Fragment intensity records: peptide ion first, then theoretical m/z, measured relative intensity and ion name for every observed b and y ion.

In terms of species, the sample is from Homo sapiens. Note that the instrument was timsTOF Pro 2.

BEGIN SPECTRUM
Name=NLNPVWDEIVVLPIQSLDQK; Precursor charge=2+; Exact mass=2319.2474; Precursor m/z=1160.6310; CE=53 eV
ProductMz    int          assignment
228.134      903          b2
342.177      616          b3
538.298      639          b5
590.314      567          y5
718.373      951          y6
724.378      671          b6
831.457      536          y7
928.510      591          y8
968.447      767          b8
1041.594     999          y9
1081.531     488          b9
1140.662     551          y10
1180.600     607          b10
1239.731     488          y11
1279.668     623          b11
1352.815     655          y12
1596.884     512          y14
END SPECTRUM

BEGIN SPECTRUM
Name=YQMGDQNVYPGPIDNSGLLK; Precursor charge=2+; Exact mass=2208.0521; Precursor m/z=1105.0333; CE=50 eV
ProductMz    int          assignment
292.129      540          b2
373.281      395          y3
423.170      421          b3
430.302      388          y4
480.191      388          b4
517.334      149          y5
595.218      425          b5
631.377      294          y6
723.277      525          b6
746.404      708          y7
837.320      45           b7
859.488      276          y8
936.388      634          b8
956.541      261          y9
1013.563     813          y10
1099.451     451          b9
1110.615     999          y11
1196.504     268          b10
1253.526     224          b11
1273.679     406          y12
1372.747     108          y13
1486.790     175          y14
END SPECTRUM

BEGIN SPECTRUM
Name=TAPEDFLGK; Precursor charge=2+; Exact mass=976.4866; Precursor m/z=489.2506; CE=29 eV
ProductMz    int          assignment
464.287      580          y4
579.314      329          y5
708.356      999          y6
774.367      486          b7
805.409      725          y7
END SPECTRUM

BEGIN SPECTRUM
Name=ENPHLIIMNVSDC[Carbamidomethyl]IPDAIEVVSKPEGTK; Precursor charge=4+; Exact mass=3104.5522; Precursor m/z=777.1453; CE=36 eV
ProductMz    int          assignment
409.232      414          b7++
423.240      578          y8++
478.204      216          b4
531.277      337          y5
531.774      32           b9++
581.308      404          b10++
591.289      716          b5
629.356      436          y12++
659.372      251          y6
682.337      326          b12++
704.373      468          b6
735.396      999          y14++
746.404      641          y7
791.938      358          y15++
817.457      592          b7
845.473      166          y8
871.953      383          y16++
929.467      330          y17++
944.541      290          y9
948.497      432          b8
972.983      545          y18++
1022.517     418          y19++
1062.540     496          b9
1073.584     344          y10
1079.538     322          y20++
1161.609     237          b10
1186.668     344          y11
1257.705     188          y12
1372.732     266          y13
1469.785     287          y14
END SPECTRUM

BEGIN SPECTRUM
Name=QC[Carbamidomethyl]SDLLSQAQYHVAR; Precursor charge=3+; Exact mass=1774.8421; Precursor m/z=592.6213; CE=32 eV
ProductMz    int          assignment
246.156      390          y2
345.224      343          y3
422.725      279          y7++
482.283      596          y4
486.754      561          y8++
491.155      296          b4
530.270      849          y9++
586.812      566          y10++
604.240      296          b5
645.347      793          y5
717.324      424          b6
744.384      519          y13++
773.405      999          y6
804.356      253          b7
844.442      309          y7
972.501      309          y8
1003.451     412          b9
1059.533     879          y9
1172.617     249          y10
END SPECTRUM

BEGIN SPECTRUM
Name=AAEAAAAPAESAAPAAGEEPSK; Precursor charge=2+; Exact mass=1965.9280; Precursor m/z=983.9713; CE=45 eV
ProductMz    int          assignment
272.124      191          b3
343.161      168          b4
414.198      189          b5
460.240      103          y4
485.235      825          b6
556.273      999          b7
589.283      178          y5
646.304      204          y6
653.325      158          b8
717.341      224          y7
724.362      168          b9
788.378      90           y8
853.405      96           b10
885.431      395          y9
940.437      197          b11
956.468      136          y10
1011.474     95           b12
1027.505     120          y11
1082.511     91           b13
1114.537     75           y12
1243.580     65           y13
1314.617     111          y14
1411.670     173          y15
1482.707     83           y16
1624.781     73           y18
END SPECTRUM